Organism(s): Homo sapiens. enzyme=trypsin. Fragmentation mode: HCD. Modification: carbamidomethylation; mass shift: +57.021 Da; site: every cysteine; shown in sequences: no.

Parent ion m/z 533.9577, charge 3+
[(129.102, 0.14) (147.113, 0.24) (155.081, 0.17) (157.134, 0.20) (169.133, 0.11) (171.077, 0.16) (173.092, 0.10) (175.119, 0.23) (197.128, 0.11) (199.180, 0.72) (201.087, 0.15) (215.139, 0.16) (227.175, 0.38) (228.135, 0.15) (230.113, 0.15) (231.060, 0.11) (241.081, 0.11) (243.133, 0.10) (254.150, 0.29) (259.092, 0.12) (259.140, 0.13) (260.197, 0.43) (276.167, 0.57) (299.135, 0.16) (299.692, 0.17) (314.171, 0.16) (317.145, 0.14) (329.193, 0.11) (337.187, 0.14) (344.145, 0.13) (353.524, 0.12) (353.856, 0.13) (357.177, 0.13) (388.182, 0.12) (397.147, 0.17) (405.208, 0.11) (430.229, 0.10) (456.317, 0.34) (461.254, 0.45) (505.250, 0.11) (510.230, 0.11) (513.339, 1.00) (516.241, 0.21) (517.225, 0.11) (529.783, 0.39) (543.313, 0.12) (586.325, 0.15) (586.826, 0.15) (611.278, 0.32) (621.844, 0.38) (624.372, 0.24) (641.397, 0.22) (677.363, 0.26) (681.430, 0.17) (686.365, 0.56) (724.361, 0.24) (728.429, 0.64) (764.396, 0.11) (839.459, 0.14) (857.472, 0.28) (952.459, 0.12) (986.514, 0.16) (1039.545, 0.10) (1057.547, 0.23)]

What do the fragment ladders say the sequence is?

The precursor's neutral mass is 1598.851 Da, given m/z 533.9577 and charge 3+.

y series from the C-terminal end, starting value H2O + H+ (19.018):
y1 147.113: +128.095 = K
y2 260.197: +113.084 = L/I
y4 456.317: +196.120 = a gap that may be P + V (this step gives no order)
y5 513.339: +57.022 = G
y6 641.397: +128.058 = Q
y7 728.429: +87.032 = S
y8 857.472: +129.043 = E
y9 986.514: +129.042 = E
y10 1057.547: +71.033 = A
Difference between MH+ and the last y ion: 542.31 = unidentified residues

b series from the N-terminal end, starting value H+ (1.007):
b2 227.175: +226.168 = a gap consistent with L/I + L/I
b 543.313: +316.138 = a gap that may be C(+57.02) + R (this step gives no order)

Result: [gap 226.168][gap 316.138]AEESQG[gap 196.120]LK, incomplete where a mass is shown. Leu and Ile weigh the same, so both are written L.

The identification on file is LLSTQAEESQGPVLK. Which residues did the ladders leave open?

226.168 = LL (calculated 226.168)
316.138 = STQ (calculated 316.138)
196.120 = PV (calculated 196.121)
Total: 1598.852 Da calculated, 1598.851 Da from the precursor.

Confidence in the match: 99%
Explained peaks: {"147.113": "y(1)", "260.197": "y(2)", "456.317": "y(4)", "513.339": "y(5)", "641.397": "y(6)", "728.429": "y(7)", "857.472": "y(8)", "986.514": "y(9)", "1057.547": "y(10)", "227.175": "b(2)", "543.313": "b(5)", "129.102": "y(1)-H2O", "624.372": "y(6)-NH3", "839.459": "y(8)-H2O", "1039.545": "y(10)-H2O", "199.180": "a(2)", "254.150": "GPV internal", "299.135": "STQ-H2O internal", "317.145": "STQ internal", "388.182": "STQA internal", "430.229": "LSTQ internal"}